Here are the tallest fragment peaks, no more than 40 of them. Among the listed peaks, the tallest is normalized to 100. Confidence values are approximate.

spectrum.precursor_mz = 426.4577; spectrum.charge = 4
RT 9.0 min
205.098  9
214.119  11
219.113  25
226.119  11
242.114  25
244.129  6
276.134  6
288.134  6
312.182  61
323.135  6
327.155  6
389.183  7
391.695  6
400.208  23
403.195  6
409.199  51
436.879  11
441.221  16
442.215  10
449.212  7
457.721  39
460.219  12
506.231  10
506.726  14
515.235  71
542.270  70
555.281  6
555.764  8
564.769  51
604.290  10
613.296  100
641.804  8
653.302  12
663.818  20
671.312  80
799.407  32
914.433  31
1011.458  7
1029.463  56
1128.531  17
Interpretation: AFGTTPVDDKETEHR (confidence 99%)
Chemical formula: C72H111N21O27
Calculated mass: 1701.7958 Da
Explained intensity: 89%
Residues whose order the peaks leave open: A1-F2, H14-R15
Peak identities: 205.098 = int(FG) | 219.113 = b2+ | 244.129 = int(DK) | 276.134 = b3+ | 312.182 = y2+ | 327.155 = y5-H2O++ | 391.695 = y6-NH3++ | 400.208 = y6++ | 409.199 = y10+++ | 441.221 = y3+ | 449.212 = y7-NH3++ | 457.721 = y7++ | 460.219 = b5-H2O+ | 506.231 = y8-H2O++ | 506.726 = y8-NH3++ | 515.235 = y8++ | 542.270 = y4+ | 555.281 = int(PVDDK) | 555.764 = y9-H2O++ | 564.769 = y9++ | 604.290 = y10-H2O++ | 613.296 = y10++ | 653.302 = y5-H2O+ | 663.818 = y11++ | 671.312 = y5+ | 799.407 = y6+ | 914.433 = y7+ | 1011.458 = y8-H2O+ | 1029.463 = y8+ | 1128.531 = y9+

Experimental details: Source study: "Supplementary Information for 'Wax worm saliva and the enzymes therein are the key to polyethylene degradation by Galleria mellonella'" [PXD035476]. The sample analysed here came from Galleria mellonella. Recorded for this sample: material: saliva; time: larva; medium: beeswax. The proteins underwent trypsin digestion. The data come from Q Exactive HF.